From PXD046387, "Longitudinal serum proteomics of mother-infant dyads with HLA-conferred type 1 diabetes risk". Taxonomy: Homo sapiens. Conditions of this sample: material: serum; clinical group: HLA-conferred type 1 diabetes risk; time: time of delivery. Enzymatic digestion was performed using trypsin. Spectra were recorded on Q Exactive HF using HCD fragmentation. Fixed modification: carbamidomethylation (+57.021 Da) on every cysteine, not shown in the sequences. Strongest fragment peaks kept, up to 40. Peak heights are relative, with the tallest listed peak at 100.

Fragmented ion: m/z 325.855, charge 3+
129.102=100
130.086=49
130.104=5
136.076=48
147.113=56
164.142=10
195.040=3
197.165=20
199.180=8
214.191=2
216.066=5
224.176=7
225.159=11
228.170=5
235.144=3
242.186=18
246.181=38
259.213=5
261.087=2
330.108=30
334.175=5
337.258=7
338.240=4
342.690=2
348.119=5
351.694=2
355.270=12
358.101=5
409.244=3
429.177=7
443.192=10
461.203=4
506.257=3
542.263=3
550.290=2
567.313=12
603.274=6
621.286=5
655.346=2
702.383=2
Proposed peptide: KLIN[Ammonia-loss]DYVK [0.75]
Observed mass: 974.543 Da
Identified fragments:
129.102  y(1)-H2O
130.086  y(1)-NH3
130.104  y(1)-H2O iso1
136.076  immonium Y
147.113  y(1)
214.191  a(2)
224.176  b(2)-H2O
225.159  b(2)-NH3
228.170  y(2)-H2O
242.186  b(2)
246.181  y(2)
337.258  b(3)-H2O
338.240  b(3)-NH3
355.270  b(3)
409.244  y(3)
506.257  y(4)-H2O
550.290  b(5)-NH3
567.313  b(5)
603.274  y(5)-H2O
621.286  y(5)